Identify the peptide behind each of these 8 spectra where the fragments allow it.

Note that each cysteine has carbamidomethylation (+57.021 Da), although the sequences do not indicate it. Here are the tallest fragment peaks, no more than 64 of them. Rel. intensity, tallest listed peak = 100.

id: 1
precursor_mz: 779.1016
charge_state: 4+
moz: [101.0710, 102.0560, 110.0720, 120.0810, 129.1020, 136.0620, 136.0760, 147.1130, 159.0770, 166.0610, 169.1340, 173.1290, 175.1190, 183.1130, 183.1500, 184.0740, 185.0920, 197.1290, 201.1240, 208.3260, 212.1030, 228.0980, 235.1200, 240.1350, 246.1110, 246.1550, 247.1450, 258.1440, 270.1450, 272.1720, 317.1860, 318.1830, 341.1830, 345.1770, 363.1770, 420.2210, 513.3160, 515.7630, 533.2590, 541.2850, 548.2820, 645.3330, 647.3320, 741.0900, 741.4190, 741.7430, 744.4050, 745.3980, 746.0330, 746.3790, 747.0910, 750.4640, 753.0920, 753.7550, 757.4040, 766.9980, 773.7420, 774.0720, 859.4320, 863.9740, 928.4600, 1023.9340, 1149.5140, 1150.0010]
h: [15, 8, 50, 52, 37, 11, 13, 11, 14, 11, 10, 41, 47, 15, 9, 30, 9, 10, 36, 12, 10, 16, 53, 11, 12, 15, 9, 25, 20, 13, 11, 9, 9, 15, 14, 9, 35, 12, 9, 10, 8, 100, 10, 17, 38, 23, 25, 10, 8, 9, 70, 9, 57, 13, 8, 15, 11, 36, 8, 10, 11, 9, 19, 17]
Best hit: ISSAVFLPHQGPEEAEEEHS(ph)DVPGAASSR (confidence 85%)
Identified fragments:
m/z 645.3330: y7
m/z 120.0810: imm. F
m/z 110.0720: imm. H
m/z 175.1190: y1
m/z 173.1290: a2
m/z 201.1240: b2
m/z 744.4050: y8
m/z 258.1440: internal-SAV
m/z 270.1450: b3-H2O
m/z 1149.5140: y22-H3PO4^2+
m/z 228.0980: internal-SSA-H2O
m/z 345.1770: internal-SSAV
m/z 101.0710: imm. Q
m/z 183.1130: b2-H2O
m/z 363.1770: internal-PHQ
m/z 246.1110: internal-SSA
m/z 240.1350: internal-SAV-H2O
m/z 928.4600: y10-H3PO4
m/z 318.1830: internal-AVF
m/z 533.2590: y11-H3PO4^2+
m/z 420.2210: y4
m/z 341.1830: b4-H2O
m/z 859.4320: y9
m/z 548.2820: y6
m/z 102.0560: imm. E

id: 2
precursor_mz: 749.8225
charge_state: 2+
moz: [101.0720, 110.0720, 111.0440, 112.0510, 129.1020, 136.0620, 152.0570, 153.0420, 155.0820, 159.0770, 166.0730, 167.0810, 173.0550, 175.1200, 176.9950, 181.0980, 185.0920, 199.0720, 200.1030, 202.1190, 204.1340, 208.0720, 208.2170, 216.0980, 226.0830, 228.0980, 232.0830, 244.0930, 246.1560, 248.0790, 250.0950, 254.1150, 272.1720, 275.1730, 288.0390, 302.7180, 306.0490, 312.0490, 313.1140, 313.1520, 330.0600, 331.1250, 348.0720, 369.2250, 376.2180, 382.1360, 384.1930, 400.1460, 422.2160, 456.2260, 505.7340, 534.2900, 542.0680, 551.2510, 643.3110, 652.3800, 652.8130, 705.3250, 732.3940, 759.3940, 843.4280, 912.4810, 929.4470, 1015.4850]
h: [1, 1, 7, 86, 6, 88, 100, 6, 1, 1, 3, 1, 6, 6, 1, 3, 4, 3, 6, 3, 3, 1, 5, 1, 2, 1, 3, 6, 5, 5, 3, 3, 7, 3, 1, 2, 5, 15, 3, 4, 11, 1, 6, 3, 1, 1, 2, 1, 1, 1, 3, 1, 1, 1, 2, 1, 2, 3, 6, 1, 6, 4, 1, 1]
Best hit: DGASSAPT(ph)PTSATAGK (confidence 60%); or DGASS(ph)APTPTSATAGK (confidence 30%)
The peaks do not settle the modification site.
Identified fragments under the best match:
m/z 732.3940: y8
m/z 129.1020: y1-H2O
m/z 244.0930: b3
m/z 173.0550: b2
m/z 912.4810: y10-H3PO4
m/z 313.1140: b4-H2O
m/z 505.7340: y10^2+
m/z 275.1730: y3
m/z 204.1340: y2
m/z 643.3110: y15-H3PO4^2+
m/z 226.0830: b3-H2O
m/z 400.1460: b5-H2O
m/z 376.2180: y4
m/z 534.2900: y6
m/z 216.0980: a3
m/z 331.1250: b4

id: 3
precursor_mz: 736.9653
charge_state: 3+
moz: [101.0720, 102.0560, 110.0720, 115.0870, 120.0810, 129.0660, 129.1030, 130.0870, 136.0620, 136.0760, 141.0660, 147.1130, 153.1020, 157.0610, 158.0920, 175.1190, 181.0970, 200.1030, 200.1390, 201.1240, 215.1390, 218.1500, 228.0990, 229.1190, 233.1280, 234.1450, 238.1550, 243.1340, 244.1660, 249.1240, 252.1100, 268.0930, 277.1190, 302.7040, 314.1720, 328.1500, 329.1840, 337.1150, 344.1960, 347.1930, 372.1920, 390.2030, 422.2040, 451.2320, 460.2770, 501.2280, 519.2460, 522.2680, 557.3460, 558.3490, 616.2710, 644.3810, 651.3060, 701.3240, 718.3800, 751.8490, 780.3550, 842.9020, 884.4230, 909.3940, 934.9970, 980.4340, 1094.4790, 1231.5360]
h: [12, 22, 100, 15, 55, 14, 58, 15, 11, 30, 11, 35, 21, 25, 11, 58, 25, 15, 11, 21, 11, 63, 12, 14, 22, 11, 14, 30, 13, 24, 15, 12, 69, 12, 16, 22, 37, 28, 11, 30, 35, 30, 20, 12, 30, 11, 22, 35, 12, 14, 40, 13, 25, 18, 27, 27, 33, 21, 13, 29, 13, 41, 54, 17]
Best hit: AS(ph)STS(ph)LTGLHNAEEEAFER (confidence 60%); or ASS(ph)TS(ph)LTGLHNAEEEAFER (confidence 20%); or ASST(ph)S(ph)LTGLHNAEEEAFER (confidence 5%)
The peaks do not settle the modification site.
Identified fragments under the best match:
m/z 110.0720: imm. H
m/z 175.1190: y1
m/z 120.0810: imm. F
m/z 1094.4790: y9
m/z 980.4340: y8
m/z 616.2710: y10^2+
m/z 522.2680: y4
m/z 780.3550: y6
m/z 909.3940: y7
m/z 751.8490: y13^2+
m/z 651.3060: y5
m/z 102.0560: imm. E
m/z 842.9020: y15-H3PO4^2+
m/z 701.3240: y12^2+
m/z 1231.5360: y10
m/z 451.2320: y3
m/z 228.0990: b3-H3PO4
m/z 141.0660: b2-H3PO4
m/z 158.0920: y1-NH3

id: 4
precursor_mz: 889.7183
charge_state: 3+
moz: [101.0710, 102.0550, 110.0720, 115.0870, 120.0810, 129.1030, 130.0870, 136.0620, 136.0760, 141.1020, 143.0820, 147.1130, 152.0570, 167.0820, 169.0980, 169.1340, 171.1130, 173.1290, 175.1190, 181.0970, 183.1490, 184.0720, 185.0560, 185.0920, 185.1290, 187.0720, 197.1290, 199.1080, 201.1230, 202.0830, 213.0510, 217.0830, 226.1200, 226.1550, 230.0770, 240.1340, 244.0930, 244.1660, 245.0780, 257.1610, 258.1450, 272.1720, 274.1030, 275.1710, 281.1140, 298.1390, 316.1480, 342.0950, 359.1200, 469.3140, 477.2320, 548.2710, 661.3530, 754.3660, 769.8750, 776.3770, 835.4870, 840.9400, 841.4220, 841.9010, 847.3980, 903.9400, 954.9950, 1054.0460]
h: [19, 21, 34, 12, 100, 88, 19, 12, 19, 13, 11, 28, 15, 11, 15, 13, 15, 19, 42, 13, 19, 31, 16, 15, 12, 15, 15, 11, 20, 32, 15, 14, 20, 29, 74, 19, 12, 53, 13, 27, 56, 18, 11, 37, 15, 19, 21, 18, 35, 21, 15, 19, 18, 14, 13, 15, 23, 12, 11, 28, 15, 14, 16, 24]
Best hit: NDESDALLGEHGDATS(ph)AKDIASDQK (confidence 60%); or NDESDALLGEHGDAT(ph)SAKDIASDQK (confidence 25%)
The peaks do not settle the modification site.
Identified fragments under the best match:
m/z 129.1030: y1-H2O
m/z 230.0770: b2
m/z 258.1450: y2-NH3
m/z 275.1710: y2
m/z 359.1200: b3
m/z 110.0720: imm. H
m/z 202.0830: a2
m/z 147.1130: y1
m/z 257.1610: y2-H2O
m/z 102.0550: imm. E
m/z 548.2710: y5
m/z 130.0870: y1-NH3
m/z 101.0710: imm. Q
m/z 661.3530: y6
m/z 342.0950: b3-NH3
m/z 213.0510: b2-NH3
m/z 477.2320: y4
m/z 776.3770: y7
m/z 244.0930: internal-GDA
m/z 274.1030: internal-SDA

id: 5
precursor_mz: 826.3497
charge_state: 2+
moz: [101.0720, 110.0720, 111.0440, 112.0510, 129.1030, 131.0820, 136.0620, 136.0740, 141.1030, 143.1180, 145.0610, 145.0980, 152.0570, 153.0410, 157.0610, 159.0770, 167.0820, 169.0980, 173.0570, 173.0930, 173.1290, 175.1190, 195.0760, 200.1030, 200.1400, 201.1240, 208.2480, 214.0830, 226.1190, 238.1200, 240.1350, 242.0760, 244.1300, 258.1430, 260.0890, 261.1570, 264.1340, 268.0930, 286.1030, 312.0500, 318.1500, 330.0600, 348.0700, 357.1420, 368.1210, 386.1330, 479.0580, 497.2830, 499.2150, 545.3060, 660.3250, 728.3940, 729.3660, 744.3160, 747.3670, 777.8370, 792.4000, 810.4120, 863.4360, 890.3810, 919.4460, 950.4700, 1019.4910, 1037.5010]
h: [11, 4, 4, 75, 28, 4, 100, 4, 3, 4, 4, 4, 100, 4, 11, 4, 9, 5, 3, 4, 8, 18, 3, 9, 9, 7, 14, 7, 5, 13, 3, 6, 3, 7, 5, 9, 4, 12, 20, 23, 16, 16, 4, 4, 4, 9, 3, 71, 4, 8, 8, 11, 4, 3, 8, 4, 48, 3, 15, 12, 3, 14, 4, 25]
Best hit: DGSSGLSSAPES(ph)PPQR (confidence 99%)
Identified fragments:
m/z 497.2830: y4
m/z 792.4000: y7-H3PO4
m/z 1037.5010: y10-H3PO4
m/z 175.1190: y1
m/z 863.4360: y8-H3PO4
m/z 950.4700: y9-H3PO4
m/z 890.3810: y7
m/z 101.0720: imm. Q
m/z 386.1330: b5-H2O
m/z 242.0760: b3-H2O
m/z 260.0890: b3
m/z 499.2150: b6-H2O
m/z 145.0610: a2
m/z 744.3160: b9-H2O
m/z 173.0570: b2

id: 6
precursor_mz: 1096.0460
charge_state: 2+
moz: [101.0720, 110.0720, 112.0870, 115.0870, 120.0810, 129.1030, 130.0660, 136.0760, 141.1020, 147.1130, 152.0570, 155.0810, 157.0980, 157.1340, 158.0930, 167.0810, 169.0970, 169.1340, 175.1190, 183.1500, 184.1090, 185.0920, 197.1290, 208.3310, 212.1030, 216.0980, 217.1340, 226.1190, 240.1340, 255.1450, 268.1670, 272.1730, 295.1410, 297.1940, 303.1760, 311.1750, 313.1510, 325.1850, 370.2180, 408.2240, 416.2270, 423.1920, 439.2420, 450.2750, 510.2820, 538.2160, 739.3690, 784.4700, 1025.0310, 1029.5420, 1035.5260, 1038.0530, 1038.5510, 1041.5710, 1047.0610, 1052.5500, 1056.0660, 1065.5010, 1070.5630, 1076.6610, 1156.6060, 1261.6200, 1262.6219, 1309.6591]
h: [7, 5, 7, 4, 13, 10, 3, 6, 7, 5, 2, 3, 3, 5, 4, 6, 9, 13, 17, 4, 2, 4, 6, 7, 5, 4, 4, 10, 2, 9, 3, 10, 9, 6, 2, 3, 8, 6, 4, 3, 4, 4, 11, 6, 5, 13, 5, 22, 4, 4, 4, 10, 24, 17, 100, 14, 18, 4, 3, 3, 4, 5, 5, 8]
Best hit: RVNS(ph)ATNIVDAADAAILGSPR (confidence 85%)
Identified fragments:
m/z 1047.0610: precursor-H3PO4^2+
m/z 784.4700: y8
m/z 175.1190: y1
m/z 1041.5710: y11
m/z 1052.5500: b10-H3PO4
m/z 439.2420: b4-H3PO4
m/z 272.1730: y2
m/z 255.1450: y2-NH3
m/z 1309.6591: b13-H3PO4
m/z 112.0870: imm. R-NH3
m/z 167.0810: internal-SP-H2O
m/z 510.2820: b5-H3PO4
m/z 185.0920: internal-SP
m/z 158.0930: y1-NH3
m/z 216.0980: internal-TN
m/z 370.2180: b3
m/z 416.2270: y4
m/z 1156.6060: y12
m/z 157.0980: internal-SP-CO

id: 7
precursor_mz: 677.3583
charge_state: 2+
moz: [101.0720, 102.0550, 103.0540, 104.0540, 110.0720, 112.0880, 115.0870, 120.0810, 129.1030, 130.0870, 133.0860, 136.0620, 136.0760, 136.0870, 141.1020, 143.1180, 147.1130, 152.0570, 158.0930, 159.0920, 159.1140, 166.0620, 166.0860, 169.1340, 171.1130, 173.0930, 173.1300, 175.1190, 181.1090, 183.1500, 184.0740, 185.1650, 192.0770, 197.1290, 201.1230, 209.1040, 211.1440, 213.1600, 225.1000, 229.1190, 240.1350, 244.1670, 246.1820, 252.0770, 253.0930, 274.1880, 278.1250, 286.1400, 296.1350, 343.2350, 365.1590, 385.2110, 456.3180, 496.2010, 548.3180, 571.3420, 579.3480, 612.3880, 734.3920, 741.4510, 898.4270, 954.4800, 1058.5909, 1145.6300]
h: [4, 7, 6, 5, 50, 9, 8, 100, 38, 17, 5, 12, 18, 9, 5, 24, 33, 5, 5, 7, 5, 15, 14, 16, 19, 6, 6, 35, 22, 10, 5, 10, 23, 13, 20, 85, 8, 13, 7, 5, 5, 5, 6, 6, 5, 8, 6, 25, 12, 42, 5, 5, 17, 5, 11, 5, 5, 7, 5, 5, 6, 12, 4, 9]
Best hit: AHSSMVGIDLPVK (confidence 90%)
Identified fragments:
m/z 209.1040: b2
m/z 110.0720: imm. H
m/z 343.2350: y3
m/z 129.1030: y1-H2O
m/z 147.1130: y1
m/z 286.1400: internal-GID
m/z 181.1090: a2
m/z 456.3180: y4
m/z 130.0870: y1-NH3
m/z 296.1350: b3
m/z 1145.6300: y11
m/z 246.1820: y2
m/z 278.1250: b3-H2O
m/z 365.1590: b4-H2O
m/z 496.2010: b5-H2O
m/z 385.2110: internal-VGID
m/z 104.0540: imm. M
m/z 741.4510: y7
m/z 571.3420: y5
m/z 1058.5909: y10

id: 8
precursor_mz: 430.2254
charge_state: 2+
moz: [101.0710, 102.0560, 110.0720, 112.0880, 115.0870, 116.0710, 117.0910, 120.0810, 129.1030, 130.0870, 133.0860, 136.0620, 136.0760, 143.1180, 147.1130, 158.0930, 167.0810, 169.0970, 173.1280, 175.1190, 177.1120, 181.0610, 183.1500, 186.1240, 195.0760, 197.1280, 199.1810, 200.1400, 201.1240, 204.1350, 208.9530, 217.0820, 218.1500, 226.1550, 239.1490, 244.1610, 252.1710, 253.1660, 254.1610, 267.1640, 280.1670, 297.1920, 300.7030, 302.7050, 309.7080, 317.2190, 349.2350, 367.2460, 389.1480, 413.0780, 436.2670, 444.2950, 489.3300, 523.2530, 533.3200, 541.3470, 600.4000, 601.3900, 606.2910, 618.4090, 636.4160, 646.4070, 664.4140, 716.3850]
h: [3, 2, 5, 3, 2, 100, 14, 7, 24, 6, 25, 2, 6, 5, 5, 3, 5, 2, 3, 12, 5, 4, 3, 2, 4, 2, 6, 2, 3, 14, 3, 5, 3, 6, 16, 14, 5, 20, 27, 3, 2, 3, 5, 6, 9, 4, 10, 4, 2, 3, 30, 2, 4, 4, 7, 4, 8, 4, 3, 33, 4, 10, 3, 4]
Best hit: KAFT(ph)KGK (confidence 90%)
Identified fragments:
m/z 129.1030: y1-H2O
m/z 204.1350: y2
m/z 120.0810: imm. F
m/z 130.0870: y1-NH3
m/z 147.1130: y1
m/z 186.1240: y2-H2O
m/z 200.1400: b2

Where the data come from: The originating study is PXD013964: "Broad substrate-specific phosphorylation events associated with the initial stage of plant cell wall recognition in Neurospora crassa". Organism: Neurospora crassa. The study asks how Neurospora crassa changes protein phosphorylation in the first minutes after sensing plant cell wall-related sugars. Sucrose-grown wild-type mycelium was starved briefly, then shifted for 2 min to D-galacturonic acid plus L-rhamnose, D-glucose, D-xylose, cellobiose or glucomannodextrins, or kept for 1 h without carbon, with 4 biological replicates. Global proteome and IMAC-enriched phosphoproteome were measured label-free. Digestion of the proteins employed trypsin. Measurements were performed with Q Exactive as the instrument.